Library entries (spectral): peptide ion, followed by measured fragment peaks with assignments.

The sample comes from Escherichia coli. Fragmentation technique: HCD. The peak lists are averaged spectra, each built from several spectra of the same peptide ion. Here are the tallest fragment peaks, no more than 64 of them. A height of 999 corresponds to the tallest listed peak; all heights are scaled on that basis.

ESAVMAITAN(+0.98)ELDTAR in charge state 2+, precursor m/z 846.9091
120.081 999
129.102 259
130.086 167
136.076 239
138.540 149
171.114 180
175.119 326 y1
187.107 880
201.122 135
202.643 161
215.102 751
246.179 158
270.107 199 b3-H2O
359.193 220 a4
373.150 243
387.190 217 b4
704.354 295 y6
754.418 189
813.385 659
819.390 193 y7
890.412 185 y8
991.470 874 y9
1104.540 225 y10
1127.439 165
1175.597 339 y11
1277.607 203
Est. probability: 99%

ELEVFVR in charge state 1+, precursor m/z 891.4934
69.052 175
69.056 270
70.066 190
72.081 219 imm V
84.081 159
86.097 702 imm L/I
97.071 100
97.367 641
99.799 118
129.102 138
157.108 123 y1-H2O
168.333 106
175.119 999 y1
306.161 203
372.178 165 b3
381.552 145
453.233 184 b4-H2O
471.245 152 b4
520.323 559 y4
823.066 131
862.577 124
873.474 452 p-H2O
Est. probability: 99%